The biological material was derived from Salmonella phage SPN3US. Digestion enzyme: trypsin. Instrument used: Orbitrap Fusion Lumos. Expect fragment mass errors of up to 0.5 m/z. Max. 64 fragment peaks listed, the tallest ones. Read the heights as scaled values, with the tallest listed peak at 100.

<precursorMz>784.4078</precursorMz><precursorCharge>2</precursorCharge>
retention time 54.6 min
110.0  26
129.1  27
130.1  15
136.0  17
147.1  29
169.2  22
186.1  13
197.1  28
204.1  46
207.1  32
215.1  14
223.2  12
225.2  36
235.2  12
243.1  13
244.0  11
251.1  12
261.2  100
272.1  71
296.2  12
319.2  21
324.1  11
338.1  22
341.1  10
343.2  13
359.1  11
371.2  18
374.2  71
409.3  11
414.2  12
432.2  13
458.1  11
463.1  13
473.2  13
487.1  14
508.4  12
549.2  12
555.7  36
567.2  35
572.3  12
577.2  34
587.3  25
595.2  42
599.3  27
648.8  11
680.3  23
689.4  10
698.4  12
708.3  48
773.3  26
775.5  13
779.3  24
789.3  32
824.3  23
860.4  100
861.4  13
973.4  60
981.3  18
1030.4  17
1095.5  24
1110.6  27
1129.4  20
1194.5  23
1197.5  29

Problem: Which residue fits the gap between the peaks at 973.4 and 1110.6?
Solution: Observed 137.2, residue mass 137.1, matched to histidine (H).

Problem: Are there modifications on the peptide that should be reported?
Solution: None.

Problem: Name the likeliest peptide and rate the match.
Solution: GDVVSHIASDNVLGGK
Confidence: 99%

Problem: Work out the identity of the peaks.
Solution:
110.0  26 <imm. H>
129.1  27 <y1-18>
130.1  15 <unassigned>
136.0  17 <unassigned>
147.1  29 <y1>
169.2  22 <unassigned>
186.1  13 <y2-18>
197.1  28 <unassigned>
204.1  46 <y2>
207.1  32 <unassigned>
215.1  14 <unassigned>
223.2  12 <unassigned>
225.2  36 <unassigned>
235.2  12 <unassigned>
243.1  13 <y3-18>
244.0  11 <unassigned>
251.1  12 <unassigned>
261.2  100 <y3>
272.1  71 <b3>
296.2  12 <unassigned>
319.2  21 <unassigned>
324.1  11 <unassigned>
338.1  22 <unassigned>
341.1  10 <unassigned>
343.2  13 <a4>
359.1  11 <unassigned>
371.2  18 <b4>
374.2  71 <y4>
409.3  11 <unassigned>
414.2  12 <unassigned>
432.2  13 <unassigned>
458.1  11 <b5>
463.1  13 <unassigned>
473.2  13 <y5>
487.1  14 <unassigned>
508.4  12 <unassigned>
549.2  12 <unassigned>
555.7  36 <y11^2>
567.2  35 <a6>
572.3  12 <unassigned>
577.2  34 <b6-18>
587.3  25 <y6>
595.2  42 <b6>
599.3  27 <y12^2>
648.8  11 <y13^2>
680.3  23 <a7>
689.4  10 <unassigned>
698.4  12 <y14^2>
708.3  48 <b7>
773.3  26 <unassigned>
775.5  13 <p-18^2>
779.3  24 <b8>
789.3  32 <y8>
824.3  23 <unassigned>
860.4  100 <y9>
861.4  13 <y9+i>
973.4  60 <y10>
981.3  18 <b10>
1030.4  17 <unassigned>
1095.5  24 <b11>
1110.6  27 <y11>
1129.4  20 <unassigned>
1194.5  23 <b12>
1197.5  29 <y12>

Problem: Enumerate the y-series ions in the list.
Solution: y1, y2, y3, y4, y5, y6, y8, y9, y10, y11, y12, y13 and y14.